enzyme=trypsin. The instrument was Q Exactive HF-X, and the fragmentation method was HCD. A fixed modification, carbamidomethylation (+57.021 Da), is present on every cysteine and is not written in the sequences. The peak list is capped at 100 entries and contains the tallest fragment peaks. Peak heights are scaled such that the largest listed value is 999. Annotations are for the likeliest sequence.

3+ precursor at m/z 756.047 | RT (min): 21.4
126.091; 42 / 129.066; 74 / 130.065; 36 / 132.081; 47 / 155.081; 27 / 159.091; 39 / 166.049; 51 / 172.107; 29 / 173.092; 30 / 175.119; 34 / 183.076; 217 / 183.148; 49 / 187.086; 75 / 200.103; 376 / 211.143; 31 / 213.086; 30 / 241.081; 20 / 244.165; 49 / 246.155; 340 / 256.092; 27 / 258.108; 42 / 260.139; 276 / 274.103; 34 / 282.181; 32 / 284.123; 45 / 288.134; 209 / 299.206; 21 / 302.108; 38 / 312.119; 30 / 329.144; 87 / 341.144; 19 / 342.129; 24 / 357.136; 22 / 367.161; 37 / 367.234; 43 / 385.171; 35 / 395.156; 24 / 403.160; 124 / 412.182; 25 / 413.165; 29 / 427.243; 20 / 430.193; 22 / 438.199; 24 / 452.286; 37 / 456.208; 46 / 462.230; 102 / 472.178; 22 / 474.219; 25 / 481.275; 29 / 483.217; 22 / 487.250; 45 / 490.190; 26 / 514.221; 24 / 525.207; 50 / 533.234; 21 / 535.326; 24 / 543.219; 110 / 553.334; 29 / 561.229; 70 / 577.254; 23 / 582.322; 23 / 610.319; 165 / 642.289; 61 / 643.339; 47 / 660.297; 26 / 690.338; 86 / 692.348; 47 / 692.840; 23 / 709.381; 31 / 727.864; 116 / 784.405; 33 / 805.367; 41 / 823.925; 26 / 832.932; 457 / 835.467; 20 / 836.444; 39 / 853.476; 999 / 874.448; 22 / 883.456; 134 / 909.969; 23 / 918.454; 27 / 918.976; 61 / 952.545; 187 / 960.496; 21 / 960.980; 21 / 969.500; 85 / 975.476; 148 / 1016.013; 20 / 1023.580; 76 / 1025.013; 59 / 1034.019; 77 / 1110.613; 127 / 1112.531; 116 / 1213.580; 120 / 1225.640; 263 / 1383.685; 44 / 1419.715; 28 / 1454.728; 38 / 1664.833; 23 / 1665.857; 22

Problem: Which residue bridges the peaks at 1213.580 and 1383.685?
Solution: The peaks are 170.105 apart, matching lysine (K) with acetylation with residue mass 170.106.

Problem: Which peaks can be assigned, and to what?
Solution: 175.119 = y1 | 246.155 = y2 | 462.230 = y4 | 577.254 = y5 | 690.338 = y6 | 805.367 = y7 | 918.454 = y8 | 975.476 = y9 | 1112.531 = y10 | 1213.580 = y11 | 1383.685 = y12 | 692.348 = y12 2+ | 1454.728 = y13 | 727.864 = y13 2+ | 784.405 = y14 2+ | 832.932 = y15 2+ | 918.976 = y17 2+ | 969.500 = y18 2+ | 1034.019 = y19 2+ | 200.103 = b2 | 329.144 = b3 | 430.193 = b4 | 883.456 = b9 | 823.925 = y15-H2O 2+ | 874.448 = y16-H2O 2+ | 909.969 = y17-H2O 2+ | 960.496 = y18-H2O 2+ | 960.980 = y18-NH3 2+ | 1025.013 = y19-H2O 2+ | 183.076 = b2-NH3 | 312.119 = b3-NH3 | 412.182 = b4-H2O | 413.165 = b4-NH3 | 483.217 = b5-H2O | 836.444 = b16-H2O 2+ | 172.107 = a2 | 155.081 = internal TA-H2O | 173.092 = internal TA | 183.148 = internal PI-CO | 211.143 = internal PI | 258.108 = internal QE | 282.181 = internal PIA | 452.286 = internal PIAK[+42.0106] | 553.334 = internal PIAK[+42.0106]T | 126.091 = imm(K(ac)-NH3)

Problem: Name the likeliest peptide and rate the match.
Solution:
- AQETATPIAK[+42.0106]THGLDLDTDAR (confidence 0.99)

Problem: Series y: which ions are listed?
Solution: y1, y2, y4, y5, y6, y7, y8, y9, y10, y11, y12, y13, y14, y15, y17, y18 and y19.

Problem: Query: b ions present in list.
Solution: b2, b3, b4 and b9.

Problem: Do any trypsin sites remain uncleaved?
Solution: It has none.

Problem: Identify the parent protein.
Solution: Phosphoglycerate mutase (SCO4470, Q9F2R9), residues 71 to 91.